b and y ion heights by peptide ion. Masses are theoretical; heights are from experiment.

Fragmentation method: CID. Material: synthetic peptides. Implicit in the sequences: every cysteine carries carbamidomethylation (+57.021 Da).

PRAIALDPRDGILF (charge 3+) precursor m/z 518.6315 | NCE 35
166.086 5 y_1
279.170 4 y_2
369.219 3 b_7 2+
409.232 4 y_7 2+
638.362 16 b_12 2+
694.904 100 b_13 2+
737.430 4 b_7
817.457 2 y_7

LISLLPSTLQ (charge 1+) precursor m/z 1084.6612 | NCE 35
427.292 3 b_4
540.376 5 b_5
545.293 100 y_5
637.428 2 b_6
658.377 17 y_6
724.460 2 b_7
771.461 6 y_7
825.508 23 b_8
858.493 12 y_8
938.592 48 b_9
971.577 2 y_9

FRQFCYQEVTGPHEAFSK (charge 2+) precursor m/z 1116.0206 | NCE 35
381.213 3 y_3
452.250 13 y_4
487.241 5 y_9 2+
579.304 5 b_4
581.293 6 y_5
708.822 3 b_11 2+
718.352 6 y_6
739.334 9 b_5
757.348 2 b_12 2+
815.405 16 y_7
825.878 26 b_13 2+
872.426 31 y_8
890.399 63 b_14 2+
902.398 9 b_6
925.918 100 b_15 2+
964.436 2 y_16 2+
973.474 37 y_9
999.452 71 b_16 2+
1030.456 19 b_7
1042.968 44 b_17 2+
1072.542 31 y_10
1159.499 47 b_8
1201.585 10 y_11
1258.567 51 b_9
1329.643 4 y_12
1359.615 42 b_10
1416.636 31 b_11
1492.707 8 y_13
1513.689 5 b_12
1650.748 17 b_13
1652.737 5 y_14
1779.791 26 b_14
1799.806 3 y_15
1850.828 7 b_15
1927.864 4 y_16
1997.896 2 b_16

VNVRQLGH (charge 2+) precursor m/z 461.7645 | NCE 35
156.077 46 y_1
213.098 29 y_2
214.119 17 b_2
313.187 3 b_3
326.182 6 y_3
355.209 16 y_6 2+
384.230 2 b_7 2+
412.230 45 y_7 2+
454.241 4 y_4
469.288 6 b_4
597.347 9 b_5
610.342 22 y_5
709.410 18 y_6
710.431 52 b_6
767.452 100 b_7
823.453 4 y_7

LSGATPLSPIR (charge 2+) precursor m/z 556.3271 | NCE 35
175.119 2 y_1
201.123 2 b_2
258.145 3 b_3
288.203 10 y_2
329.182 10 b_4
341.716 5 y_6 2+
385.256 11 y_3
392.240 4 y_7 2+
427.758 2 y_8 2+
430.230 20 b_5
456.269 2 y_9 2+
472.288 6 y_4
499.785 5 y_10 2+
527.282 7 b_6
585.372 4 y_5
640.366 3 b_7
682.425 100 y_6
727.398 3 b_8
783.472 25 y_7
854.509 2 y_8
911.531 9 y_9
937.535 1 b_10
998.563 1 y_10

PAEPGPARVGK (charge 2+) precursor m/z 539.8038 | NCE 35
169.097 13 b_2
204.134 1 y_2
298.140 50 b_3
303.203 2 y_3
314.200 1 y_6 2+
342.711 2 y_7 2+
391.238 23 y_8 2+
395.193 1 b_4
452.214 3 b_5
455.759 13 y_9 2+
459.304 2 y_4
466.751 2 b_10 2+
491.277 6 y_10 2+
530.341 8 y_5
627.394 8 y_6
684.415 7 y_7
776.405 2 b_8
781.468 100 y_8
875.473 2 b_9
910.510 7 y_9
932.495 2 b_10
981.548 2 y_10